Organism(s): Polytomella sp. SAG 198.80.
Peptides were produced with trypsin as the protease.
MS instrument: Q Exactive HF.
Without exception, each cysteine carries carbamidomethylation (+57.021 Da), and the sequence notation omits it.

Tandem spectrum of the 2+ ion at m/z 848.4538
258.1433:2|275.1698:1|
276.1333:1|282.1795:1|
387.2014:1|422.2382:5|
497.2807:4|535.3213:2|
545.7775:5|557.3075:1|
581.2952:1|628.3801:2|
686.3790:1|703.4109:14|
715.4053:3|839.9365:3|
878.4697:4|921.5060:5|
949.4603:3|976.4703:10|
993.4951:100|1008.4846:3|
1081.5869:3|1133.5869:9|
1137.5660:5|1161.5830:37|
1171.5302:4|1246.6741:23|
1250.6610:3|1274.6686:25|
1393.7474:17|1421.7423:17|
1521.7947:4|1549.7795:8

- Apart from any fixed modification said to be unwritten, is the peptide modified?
  No modification to report.

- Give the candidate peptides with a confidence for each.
  RVTGTLSYDPALFQK (confident)

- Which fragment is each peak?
  y2-NH3: 258.1433
y2: 275.1698
FQ internal: 276.1333
PAL internal: 282.1795
y3: 422.2382
b5-H2O: 497.2807
y4: 535.3213
b10^2+: 545.7775
PALFQ internal: 557.3075
b11^2+: 581.2952
b6: 628.3801
y6-NH3: 686.3790
y6: 703.4109
b7: 715.4053
precursor-NH3^2+: 839.9365
b8: 878.4697
b9-NH3: 976.4703
b9: 993.4951
a11: 1133.5869
b11: 1161.5830
a12: 1246.6741
b12: 1274.6686
a13: 1393.7474
b13: 1421.7423
y14-H2O: 1521.7947

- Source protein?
  3-hydroxyacyl-CoA dehydrogenase (PPAR00522_LOCUS4198, A0A7S0UTE4, Polytomella parva), residues 372 to 386.

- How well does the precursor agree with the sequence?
  The calculated m/z equals 848.4569; accordingly, the error equals -3.6 ppm.

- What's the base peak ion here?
  m/z 993.4951 is assigned as b9, that is, the first 9 residues (RVTGTLSYD), charge 1+.